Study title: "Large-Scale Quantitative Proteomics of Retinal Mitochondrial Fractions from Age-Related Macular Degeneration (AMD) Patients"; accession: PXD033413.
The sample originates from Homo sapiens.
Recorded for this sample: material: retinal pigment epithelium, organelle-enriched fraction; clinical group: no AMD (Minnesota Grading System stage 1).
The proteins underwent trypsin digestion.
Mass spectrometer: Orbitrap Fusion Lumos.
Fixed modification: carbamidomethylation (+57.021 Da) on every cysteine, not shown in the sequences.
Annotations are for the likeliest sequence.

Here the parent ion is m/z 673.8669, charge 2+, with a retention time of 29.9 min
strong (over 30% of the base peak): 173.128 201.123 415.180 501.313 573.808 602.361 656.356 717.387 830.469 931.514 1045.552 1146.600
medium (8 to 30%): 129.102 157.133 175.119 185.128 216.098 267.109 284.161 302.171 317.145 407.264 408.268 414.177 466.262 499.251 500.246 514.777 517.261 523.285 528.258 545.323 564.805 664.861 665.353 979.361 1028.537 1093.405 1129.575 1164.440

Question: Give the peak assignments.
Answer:
175.119 y1 +R
501.313 y4 +PTK
602.361 y5 +T
717.387 y6 +D
830.469 y7 +L
931.514 y8 +T
466.262 y8 2+
1045.552 y9 +N
523.285 y9 2+
1146.600 y10 +T
573.808 y10 2+
201.123 b2 +SL
302.171 b3 +T
517.261 b5 +NT
1028.537 y9-NH3
1129.575 y10-NH3
564.805 y10-H2O 2+
284.161 b3-H2O
499.251 b5-H2O
173.128 a2
664.861 precursor-H2O 2+
665.353 precursor-NH3 2+
216.098 int. TN
317.145 int. TNT
415.180 int. DTPT

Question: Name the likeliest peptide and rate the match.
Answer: SLTNTLDTPTKR (prob. 99%)

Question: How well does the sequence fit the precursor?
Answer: By calculation the m/z is 673.8673, which means an error of -0.7 ppm.